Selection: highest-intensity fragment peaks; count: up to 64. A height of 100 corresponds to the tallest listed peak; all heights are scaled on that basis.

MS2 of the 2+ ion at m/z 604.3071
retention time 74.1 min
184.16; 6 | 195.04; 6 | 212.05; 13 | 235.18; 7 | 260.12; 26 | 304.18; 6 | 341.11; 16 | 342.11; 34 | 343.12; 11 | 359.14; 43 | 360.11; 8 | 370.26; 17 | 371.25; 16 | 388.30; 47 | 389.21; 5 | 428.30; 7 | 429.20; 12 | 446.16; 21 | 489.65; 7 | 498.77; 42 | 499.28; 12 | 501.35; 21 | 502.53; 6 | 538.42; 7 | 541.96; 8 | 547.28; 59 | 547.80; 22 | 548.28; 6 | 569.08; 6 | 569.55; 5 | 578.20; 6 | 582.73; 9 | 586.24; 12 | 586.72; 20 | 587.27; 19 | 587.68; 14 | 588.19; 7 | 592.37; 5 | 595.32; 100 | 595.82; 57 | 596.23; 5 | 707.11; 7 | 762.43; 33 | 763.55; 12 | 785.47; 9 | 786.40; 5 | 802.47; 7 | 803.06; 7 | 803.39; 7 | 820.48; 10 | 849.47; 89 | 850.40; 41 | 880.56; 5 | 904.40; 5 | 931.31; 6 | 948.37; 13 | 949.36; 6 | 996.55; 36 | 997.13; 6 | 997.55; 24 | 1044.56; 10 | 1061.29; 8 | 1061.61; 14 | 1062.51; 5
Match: NPFSC[Carbamidomethyl]TIQIK 0.99
Modified residues: carbamidomethylation on C5; Chemical formula: C53H86N14O16S; Calculated monoisotopic mass: 1206.6067 Da; Error: -5.8 ppm; Matched intensity: 70%; Cleavages seen: 8 of 9; Species: Prymnesium parvum; Neutral mass: 1206.600 Da
Explained peaks:
mz,ion
184.16,a2+
195.04,b2-NH3+
212.05,b2+
260.12,y2+
341.11,b3-H2O+
342.11,b3-NH3+
359.14,b3+
360.11,b3+ isotope
370.26,y3-H2O+
388.30,y3+
389.21,y3+ isotope
428.30,b4-H2O+
429.20,b4-NH3+
446.16,b4+
498.77,y8++
501.35,y4+
502.53,y4+ isotope
547.28,y9++
578.20,a5+
595.32,prec-H2O++
762.43,y6+
763.55,y6+ isotope
802.47,b7-H2O+
803.39,b7-NH3+
820.48,b7+
849.47,y7+
850.40,y7+ isotope
931.31,b8-NH3+
948.37,b8+
949.36,b8+ isotope
996.55,y8+
1044.56,b9-NH3+
1061.61,b9+
1062.51,b9+ isotope

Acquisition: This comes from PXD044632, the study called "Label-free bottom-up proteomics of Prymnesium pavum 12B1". The specimen is from Prymnesium parvum. Sample details: strain: 12B1; material: lyophilized cell pellet; extract: tryptic peptides (urea/SDS lysate). For digestion, trypsin was used. Fragmentation was carried out by CID, with Orbitrap Fusion as the instrument. Expect fragment mass errors of up to 0.5 m/z.